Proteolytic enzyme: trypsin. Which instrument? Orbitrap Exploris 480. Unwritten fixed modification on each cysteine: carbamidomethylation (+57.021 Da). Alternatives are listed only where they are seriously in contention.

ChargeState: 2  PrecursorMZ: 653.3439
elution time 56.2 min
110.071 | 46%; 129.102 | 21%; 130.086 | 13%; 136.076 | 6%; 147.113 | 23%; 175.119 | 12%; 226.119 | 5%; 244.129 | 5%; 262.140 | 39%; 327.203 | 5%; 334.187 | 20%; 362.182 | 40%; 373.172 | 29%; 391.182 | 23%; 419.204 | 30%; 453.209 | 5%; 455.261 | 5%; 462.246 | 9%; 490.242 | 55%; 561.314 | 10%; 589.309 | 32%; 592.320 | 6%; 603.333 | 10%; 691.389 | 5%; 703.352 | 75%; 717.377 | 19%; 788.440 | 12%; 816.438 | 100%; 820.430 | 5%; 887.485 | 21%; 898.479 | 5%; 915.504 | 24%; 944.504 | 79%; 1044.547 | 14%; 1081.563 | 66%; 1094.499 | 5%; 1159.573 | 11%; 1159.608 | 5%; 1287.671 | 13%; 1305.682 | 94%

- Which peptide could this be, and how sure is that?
  [Gln->pyro-Glu]-QLHGAVNLVEDK
Conf.: secure

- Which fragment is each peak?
  110.071  imm H
129.102  y1-H2O
130.086  y1-NH3
147.113  y1
244.129  y2-H2O
262.140  y2
327.203  VNL internal
334.187  a3
362.182  b3
373.172  y3-H2O
391.182  y3
419.204  b4
462.246  a5
490.242  b5
561.314  a6
589.309  b6
603.333  y5
703.352  b7
717.377  y6
788.440  a8
816.438  b8
887.485  y8
898.479  b9-NH3
915.504  b9
944.504  y9
1044.547  b10
1081.563  y10
1159.573  b11
1305.682  p

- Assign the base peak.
  m/z 816.438 is identified as b8, representing the first 8 residues (QLHGAVNL), charge 1+.

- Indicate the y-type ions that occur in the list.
  y1, y2, y3, y5, y6, y8, y9 and y10.

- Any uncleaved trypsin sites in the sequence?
  No site was missed.

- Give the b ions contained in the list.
  b3, b4, b5, b6, b7, b8, b9, b10 and b11.